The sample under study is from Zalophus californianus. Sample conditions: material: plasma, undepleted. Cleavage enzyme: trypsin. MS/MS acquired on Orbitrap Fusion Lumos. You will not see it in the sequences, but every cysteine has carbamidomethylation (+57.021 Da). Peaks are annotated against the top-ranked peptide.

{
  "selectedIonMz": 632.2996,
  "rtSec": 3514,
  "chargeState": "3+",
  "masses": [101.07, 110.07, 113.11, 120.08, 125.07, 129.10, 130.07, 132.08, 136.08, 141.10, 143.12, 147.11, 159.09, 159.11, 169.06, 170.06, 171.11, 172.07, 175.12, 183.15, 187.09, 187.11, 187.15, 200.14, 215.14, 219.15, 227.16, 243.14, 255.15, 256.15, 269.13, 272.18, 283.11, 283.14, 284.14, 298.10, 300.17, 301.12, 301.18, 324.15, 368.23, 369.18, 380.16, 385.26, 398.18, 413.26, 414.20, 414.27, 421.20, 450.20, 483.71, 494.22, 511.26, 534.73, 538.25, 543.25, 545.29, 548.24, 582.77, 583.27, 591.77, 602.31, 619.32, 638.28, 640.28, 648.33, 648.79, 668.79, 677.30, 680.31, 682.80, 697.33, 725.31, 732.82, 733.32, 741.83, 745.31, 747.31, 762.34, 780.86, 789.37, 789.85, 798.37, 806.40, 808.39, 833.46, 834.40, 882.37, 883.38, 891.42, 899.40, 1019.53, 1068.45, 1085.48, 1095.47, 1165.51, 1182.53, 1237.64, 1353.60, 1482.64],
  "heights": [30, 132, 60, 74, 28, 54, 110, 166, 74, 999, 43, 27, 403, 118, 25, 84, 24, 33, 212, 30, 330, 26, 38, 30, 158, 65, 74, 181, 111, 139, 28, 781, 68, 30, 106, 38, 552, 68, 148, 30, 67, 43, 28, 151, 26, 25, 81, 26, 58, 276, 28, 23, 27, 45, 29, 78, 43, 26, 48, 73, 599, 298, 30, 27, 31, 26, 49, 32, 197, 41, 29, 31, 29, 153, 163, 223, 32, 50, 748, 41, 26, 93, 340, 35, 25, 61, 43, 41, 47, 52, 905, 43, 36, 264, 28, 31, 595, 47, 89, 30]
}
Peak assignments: y1 = 175.12; y3 = 385.26; y4 = 545.29; y5 = 602.31; y6 = 762.34; y7 = 899.40; y7(2+) = 450.20; y8 = 1085.48; y8(2+) = 543.25; y9 = 1182.53; y9(2+) = 591.77; y10(2+) = 648.79; y11 = 1353.60; y11(2+) = 677.30; y12 = 1482.64; y12(2+) = 741.83; y13(2+) = 798.37; y14(2+) = 891.42; b2 = 300.17; b3 = 413.26; y3-17 = 368.23; y6-17 = 745.31; y7-17 = 882.37; y8-17 = 1068.45; y8-17(2+) = 534.73; y9-17 = 1165.51; y10-17(2+) = 640.28; y11-17(2+) = 668.79; y12-18(2+) = 732.82; y13-17(2+) = 789.85; b12-17(2+) = 747.31; a2 = 272.18; GN internal = 172.07; LE-28 internal = 215.14; LE internal = 243.14; PW-28 internal = 256.15; GNP internal = 269.13; EGN-18 internal = 283.11; PW internal = 284.14; HC internal = 298.10; EGN internal = 301.12; WH internal = 324.15; LEGN internal = 414.20; PWH internal = 421.20; Imm-H = 110.07; Imm-W = 159.09; y12-18(2+) isotope = 733.32
Peptide matches: {"LWLEGNPWHCGCPLR": "99%"}
PTMs: only the fixed ones; Calculated monoisotopic mass: 1893.8767 Da; Matched intensity: 70%; Source protein: Insulin-like growth factor-binding protein complex acid labile subunit (IGFALS, A0A6J2ELT7); Protein positions: 578-592; Species: Zalophus californianus